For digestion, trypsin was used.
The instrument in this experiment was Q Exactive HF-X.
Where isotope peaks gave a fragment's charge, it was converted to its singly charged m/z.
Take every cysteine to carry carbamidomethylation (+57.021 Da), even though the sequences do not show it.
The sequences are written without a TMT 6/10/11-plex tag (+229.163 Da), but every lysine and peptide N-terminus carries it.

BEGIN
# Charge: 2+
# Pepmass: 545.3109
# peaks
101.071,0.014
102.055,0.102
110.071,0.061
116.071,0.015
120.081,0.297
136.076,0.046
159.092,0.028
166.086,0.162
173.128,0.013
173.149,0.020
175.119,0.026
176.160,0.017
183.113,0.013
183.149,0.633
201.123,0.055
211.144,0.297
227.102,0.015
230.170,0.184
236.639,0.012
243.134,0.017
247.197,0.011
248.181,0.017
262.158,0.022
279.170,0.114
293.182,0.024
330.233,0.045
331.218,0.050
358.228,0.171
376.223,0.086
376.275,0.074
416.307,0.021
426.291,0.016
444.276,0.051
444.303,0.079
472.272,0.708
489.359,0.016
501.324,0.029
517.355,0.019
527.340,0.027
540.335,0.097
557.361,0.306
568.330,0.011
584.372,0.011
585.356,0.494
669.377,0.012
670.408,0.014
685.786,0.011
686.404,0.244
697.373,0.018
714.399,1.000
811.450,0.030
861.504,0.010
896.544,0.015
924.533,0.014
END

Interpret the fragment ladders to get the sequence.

Precursor: m/z 545.3109; charge: 2+; neutral mass: 1088.607 Da.

y series, C-terminal end first, starting from the mass of water plus a proton (19.018):
y1 166.086: +147.068 = F
y2 279.170: +113.084 = L/I
y3 376.223: +97.053 = P
Last y ion to whole peptide (MH+): 713.39 = a gap (residues unknown)

Start at 1.007 (a proton) and follow the b series from the N-terminus:
b1 358.228: +357.221 = Q with the terminal +229.16
b2 472.272: +114.044 = N
b3 585.356: +113.084 = L/I
b4 714.399: +129.043 = E
b5 811.450: +97.051 = P
b6 924.533: +113.083 = L/I
What remains between the final b ion and the whole peptide (MH+, less water)? 147.07 = F

The assignment is QNLEPLF, and calculation gives its mass as 1088.607 Da. The ladders do not distinguish L from I.

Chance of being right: 99%
Ions assigned:
y1	166.086
y2	279.170
y3	376.223
b1	358.228
b2	472.272
b3	585.356
b4	714.399
b5	811.450
b6	924.533
b3-NH3	568.330
b4-NH3	697.373
a1	330.233
a2	444.276
a3	557.361
a4	686.404
a6	896.544
int PL-CO	183.149
int PL	211.144
int EP	227.102
int LE	243.134
Q immonium	101.071
E immonium	102.055
F immonium	120.081
intact tag	230.170